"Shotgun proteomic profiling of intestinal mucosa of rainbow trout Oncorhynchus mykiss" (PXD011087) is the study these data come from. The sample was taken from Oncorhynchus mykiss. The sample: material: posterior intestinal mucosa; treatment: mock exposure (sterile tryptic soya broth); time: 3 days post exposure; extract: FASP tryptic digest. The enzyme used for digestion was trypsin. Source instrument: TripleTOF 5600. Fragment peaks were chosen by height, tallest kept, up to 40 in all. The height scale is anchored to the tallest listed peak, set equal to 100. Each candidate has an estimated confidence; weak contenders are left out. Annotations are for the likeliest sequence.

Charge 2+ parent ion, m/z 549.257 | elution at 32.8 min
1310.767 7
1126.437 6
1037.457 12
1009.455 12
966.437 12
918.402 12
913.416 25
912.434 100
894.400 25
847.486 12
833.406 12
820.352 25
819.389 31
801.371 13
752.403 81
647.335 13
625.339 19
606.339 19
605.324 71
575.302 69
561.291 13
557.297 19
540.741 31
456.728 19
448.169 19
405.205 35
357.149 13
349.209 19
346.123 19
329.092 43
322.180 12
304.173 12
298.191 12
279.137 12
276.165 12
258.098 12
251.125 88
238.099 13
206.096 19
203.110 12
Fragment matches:
- y2, 276.165
- y3, 405.205
- y5, 605.324
- y6, 752.403
- y7, 912.434
- b3, 346.123
- y7-H2O, 894.400
- y8-NH3, 1009.455
- b3-NH3, 329.092
- parent-NH3++, 540.741
Putative IDs:
1. ANC(cam)FTVETR: 99%
PTMs: carbamidomethylation on C3
Calculated mass: 1096.4971 Da
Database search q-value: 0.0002
Measured neutral mass: 1096.499 Da
Residues whose order the peaks leave open: A1-N2, T5-V6, T8-R9